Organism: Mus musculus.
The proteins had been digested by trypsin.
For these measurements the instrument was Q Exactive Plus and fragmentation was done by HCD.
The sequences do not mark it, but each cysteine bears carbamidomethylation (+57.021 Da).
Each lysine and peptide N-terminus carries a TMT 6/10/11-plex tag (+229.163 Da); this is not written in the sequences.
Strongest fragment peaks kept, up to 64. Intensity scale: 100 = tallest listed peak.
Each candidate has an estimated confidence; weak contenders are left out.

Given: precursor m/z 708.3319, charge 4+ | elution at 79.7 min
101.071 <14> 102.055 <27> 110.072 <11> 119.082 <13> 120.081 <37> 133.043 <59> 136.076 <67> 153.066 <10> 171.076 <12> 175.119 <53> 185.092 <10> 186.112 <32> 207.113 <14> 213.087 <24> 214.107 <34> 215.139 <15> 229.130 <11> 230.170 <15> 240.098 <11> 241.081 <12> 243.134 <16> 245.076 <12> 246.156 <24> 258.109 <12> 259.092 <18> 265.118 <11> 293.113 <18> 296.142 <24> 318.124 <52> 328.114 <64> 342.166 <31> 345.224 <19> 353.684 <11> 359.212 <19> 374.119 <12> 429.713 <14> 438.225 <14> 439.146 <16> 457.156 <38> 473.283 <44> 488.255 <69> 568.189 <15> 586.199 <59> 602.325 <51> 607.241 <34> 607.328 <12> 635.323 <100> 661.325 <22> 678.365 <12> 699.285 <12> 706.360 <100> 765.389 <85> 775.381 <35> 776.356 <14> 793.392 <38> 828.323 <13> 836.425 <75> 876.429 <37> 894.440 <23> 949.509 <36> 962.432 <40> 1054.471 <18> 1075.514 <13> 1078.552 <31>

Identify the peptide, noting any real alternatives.
EEFASTCPDDEEIELAYEQVAR
Posterior probability: 90%
Lower-ranked matches: none found

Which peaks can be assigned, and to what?
101.071 → immonium Q
102.055 → immonium E
120.081 → immonium F
133.043 → immonium C(cam)
136.076 → immonium Y
175.119 → y1
185.092 → internal-PD-28
213.087 → internal-PD
215.139 → internal-EI-28
229.130 → y2-17
230.170 → whole tag
240.098 → internal-EQ-18
241.081 → internal-EE-18
243.134 → internal-EI
245.076 → internal-DE
246.156 → y2
258.109 → internal-EQ
259.092 → internal-EE
265.118 → internal-YE-28
293.113 → internal-YE
328.114 → internal-PDD
345.224 → y3
359.212 → b1
374.119 → internal-DEE
457.156 → internal-PDDE
473.283 → y4
488.255 → b2
586.199 → internal-PDDEE
602.325 → y5
607.328 → a3
635.323 → b3
678.365 → a4
699.285 → internal-PDDEEI
706.360 → b4
765.389 → y6
775.381 → b5-18
793.392 → b5
836.425 → y7
876.429 → b6-18
894.440 → b6
949.509 → y8
1054.471 → b7
1078.552 → y9

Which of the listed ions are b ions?
b1, b2, b3, b4, b5, b6 and b7.